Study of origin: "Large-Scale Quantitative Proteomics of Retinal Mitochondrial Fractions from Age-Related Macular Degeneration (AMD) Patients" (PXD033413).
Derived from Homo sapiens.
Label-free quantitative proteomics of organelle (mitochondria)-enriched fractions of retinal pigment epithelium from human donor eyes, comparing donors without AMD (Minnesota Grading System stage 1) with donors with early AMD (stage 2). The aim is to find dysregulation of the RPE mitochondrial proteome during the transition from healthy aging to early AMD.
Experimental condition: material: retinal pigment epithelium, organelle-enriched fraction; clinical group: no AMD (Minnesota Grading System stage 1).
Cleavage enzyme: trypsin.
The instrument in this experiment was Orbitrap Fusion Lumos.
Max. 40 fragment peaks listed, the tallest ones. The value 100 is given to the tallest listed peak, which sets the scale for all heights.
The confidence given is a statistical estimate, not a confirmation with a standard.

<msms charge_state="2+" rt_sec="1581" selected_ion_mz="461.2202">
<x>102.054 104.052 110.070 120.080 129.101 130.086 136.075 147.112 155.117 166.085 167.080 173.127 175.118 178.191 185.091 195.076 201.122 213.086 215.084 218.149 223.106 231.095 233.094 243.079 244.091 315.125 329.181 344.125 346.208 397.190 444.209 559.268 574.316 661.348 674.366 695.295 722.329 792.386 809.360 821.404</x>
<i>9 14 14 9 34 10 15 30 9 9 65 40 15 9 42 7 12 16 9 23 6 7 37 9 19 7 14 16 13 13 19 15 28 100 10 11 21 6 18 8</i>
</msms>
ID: EMSIDQAK
Match confidence: 99%
Alternatives: none close
Mods: none | Elemental formula: C37H64N10O15S | Monoisotopic mass: 920.4273 Da | Mass error: -1.6 ppm | Cleavages seen: 6 of 7 | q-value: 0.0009 | Source protein: Solute carrier family 12 member 2 (SLC12A2, P55011) | Observed mass: 920.426 Da
Fragment ions:
* 661.348 = y6
* 233.094 = a2
* 129.101 = y1-H2O
* 147.112 = y1
* 574.316 = y5
* 218.149 = y2
* 444.209 = y4-NH3
* 244.091 = int DQ
* 104.052 = imm. M
* 329.181 = y3-NH3
* 346.208 = y3
* 201.122 = y2-NH3
* 130.086 = y1-NH3
* 102.054 = a1
* 243.079 = b2-H2O
* 315.125 = int DQA
* 792.386 = y7